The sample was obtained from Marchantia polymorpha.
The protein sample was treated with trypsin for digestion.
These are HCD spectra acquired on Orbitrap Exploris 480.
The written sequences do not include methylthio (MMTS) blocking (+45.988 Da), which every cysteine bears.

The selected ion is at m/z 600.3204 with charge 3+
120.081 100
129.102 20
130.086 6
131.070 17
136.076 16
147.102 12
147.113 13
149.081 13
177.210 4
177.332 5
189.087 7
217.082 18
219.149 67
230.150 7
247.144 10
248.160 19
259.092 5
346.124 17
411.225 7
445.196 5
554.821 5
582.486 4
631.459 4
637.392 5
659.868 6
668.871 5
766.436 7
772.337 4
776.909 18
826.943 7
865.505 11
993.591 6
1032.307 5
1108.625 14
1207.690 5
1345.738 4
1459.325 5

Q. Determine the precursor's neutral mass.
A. 1797.939 Da, the result of (m/z minus 1.00728) times 3.

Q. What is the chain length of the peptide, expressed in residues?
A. A total of 15 residues.

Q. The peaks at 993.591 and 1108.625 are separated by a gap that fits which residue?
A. Gap of 115.034 observed, consistent with residue mass 115.027 for aspartate (D).

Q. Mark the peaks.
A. 120.081 immonium F, 129.102 y1-H2O, 130.086 y1-NH3, 136.076 immonium Y, 147.113 y1, 189.087 internal-SE-CO, 217.082 internal-SE, 219.149 a2, 230.150 y2-H2O, 247.144 b2, 248.160 y2, 259.092 internal-EE, 346.124 internal-SEE, 411.225 y3, 445.196 internal-VSEE, 554.821 y9++, 637.392 y5, 659.868 y11-H2O++, 668.871 y11++, 766.436 y6, 776.909 y13++, 865.505 y7, 993.591 y8, 1108.625 y9, 1207.690 y10

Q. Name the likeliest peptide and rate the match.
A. {"FVSEEVDKVELLYTK": "99%"}

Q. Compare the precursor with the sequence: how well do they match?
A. From the calculated m/z, 600.3206, an error of -0.4 ppm follows.